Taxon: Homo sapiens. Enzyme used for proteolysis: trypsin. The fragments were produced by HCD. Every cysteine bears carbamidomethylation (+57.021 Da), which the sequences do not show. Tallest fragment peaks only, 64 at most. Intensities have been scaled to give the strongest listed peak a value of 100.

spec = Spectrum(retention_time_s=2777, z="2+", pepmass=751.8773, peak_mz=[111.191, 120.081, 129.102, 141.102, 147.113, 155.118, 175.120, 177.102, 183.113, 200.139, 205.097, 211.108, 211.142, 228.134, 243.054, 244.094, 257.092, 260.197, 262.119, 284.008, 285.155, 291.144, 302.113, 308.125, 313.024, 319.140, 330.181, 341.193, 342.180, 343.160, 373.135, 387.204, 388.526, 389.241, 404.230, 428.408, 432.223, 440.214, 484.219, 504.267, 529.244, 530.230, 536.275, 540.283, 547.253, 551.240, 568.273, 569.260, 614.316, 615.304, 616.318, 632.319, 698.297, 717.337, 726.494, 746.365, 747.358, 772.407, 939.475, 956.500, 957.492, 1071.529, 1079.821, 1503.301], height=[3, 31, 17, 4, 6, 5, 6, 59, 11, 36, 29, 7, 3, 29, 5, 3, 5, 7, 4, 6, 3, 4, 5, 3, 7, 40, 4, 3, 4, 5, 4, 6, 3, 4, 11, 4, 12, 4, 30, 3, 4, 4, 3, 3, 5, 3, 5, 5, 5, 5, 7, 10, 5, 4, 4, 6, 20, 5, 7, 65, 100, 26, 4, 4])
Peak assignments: 147.113: y1 +K; 260.197: y2 +L; 389.241: y3 +E; 504.267: y4 +D; 632.319: y5 +Q; 746.365: y6 +N; 956.500: y8 +PL; 1071.529: y9 +N(+0.98); 536.275: y9++; 205.097: b2 +GF; 319.140: b3 +N; 432.223: b4 +L; 547.253: b5 +N(+0.98); 129.102: y1-H2O; 614.316: y5-H2O; 615.304: y5-NH3; 939.475: y8-NH3; 302.113: b3-NH3; 529.244: b5-H2O; 530.230: b5-NH3; 177.102: a2; 291.144: a3; 404.230: a4; 200.139: internal NL-CO; 211.142: internal PL; 228.134: internal NL; 244.094: internal QD; 262.119: internal FN; 343.160: internal NLN(+0.98); 373.135: internal QDE; 440.214: internal NLN(+0.98)P; 568.273: internal PLNQD; 120.081: immonium F
First choice: GFNLN(+0.98)PLNQDELK [probable] / GFNLNPLN(+0.98)QDELK [outside chance]
Mods: deamidation on N5; Chemical formula: C66H103N17O23; Intensity explained: 62%; Protein match: p53 and DNA damage-regulated protein 1 (PDRG1, Q9NUG6); Residues: 113-125; Observed mass: 1501.740 Da; Stretches of unproven order: G1-F2, P6-L7